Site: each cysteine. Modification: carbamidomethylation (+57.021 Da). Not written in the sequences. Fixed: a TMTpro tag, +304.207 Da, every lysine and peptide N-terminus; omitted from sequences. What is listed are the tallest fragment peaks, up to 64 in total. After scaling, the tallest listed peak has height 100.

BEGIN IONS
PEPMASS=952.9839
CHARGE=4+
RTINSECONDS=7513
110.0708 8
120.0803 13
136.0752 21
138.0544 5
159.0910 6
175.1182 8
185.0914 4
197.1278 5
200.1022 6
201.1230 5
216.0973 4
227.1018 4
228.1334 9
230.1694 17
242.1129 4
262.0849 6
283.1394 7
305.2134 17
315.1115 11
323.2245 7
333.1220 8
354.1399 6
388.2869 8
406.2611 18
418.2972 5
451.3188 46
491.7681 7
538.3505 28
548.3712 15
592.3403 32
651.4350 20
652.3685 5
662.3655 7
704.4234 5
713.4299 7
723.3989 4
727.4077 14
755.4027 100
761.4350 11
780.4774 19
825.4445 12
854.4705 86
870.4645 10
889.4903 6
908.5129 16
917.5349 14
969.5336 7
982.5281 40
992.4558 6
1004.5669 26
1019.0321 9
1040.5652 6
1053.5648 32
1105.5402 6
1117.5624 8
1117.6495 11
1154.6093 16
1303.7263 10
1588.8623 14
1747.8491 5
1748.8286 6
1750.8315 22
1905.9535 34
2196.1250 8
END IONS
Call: TWYVQATCATQGTGLYDGLDWLSHELSK
Posterior probability: 99%
Modifications: only the fixed ones
Formula: C159[13C]14H260N38[15N]4O52S
Matched intensity: 68%
Source protein: ADP-ribosylation factor 5 (Arf5, P84084)
Protein positions: 152-179
Protein's organism: Mus musculus
Observed mass: 3807.906 Da
Peak identities: 110.0708 (imm(H)); 136.0752 (imm(Y)); 159.0910 (imm(W)); 200.1022 (internal-QA); 201.1230 (internal-LS); 216.0973 (internal-GTG); 228.1334 (internal-VQ); 262.0849 (internal-TC); 305.2134 (cleaved tag); 315.1115 (internal-ATC-H2O); 333.1220 (internal-ATC); 354.1399 (internal-SHE); 406.2611 (b1); 451.3188 (y1); 538.3505 (y2); 592.3403 (b2); 651.4350 (y3); 652.3685 (y8++); 727.4077 (a3); 755.4027 (b3); 780.4774 (y4); 854.4705 (b4); 917.5349 (y5); 982.5281 (b5); 1004.5669 (y6); 1019.0321 (y15++); 1053.5648 (b6); 1117.6495 (y7); 1154.6093 (b7); 1303.7263 (y8); 1588.8623 (y11)

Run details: The sample was prepared from Mus musculus. Conditions of this sample: material: chondrocytes; extract: total protein (unenriched); fraction: 11. Peptides were produced with trypsin as the protease. Source instrument: Orbitrap Fusion Lumos.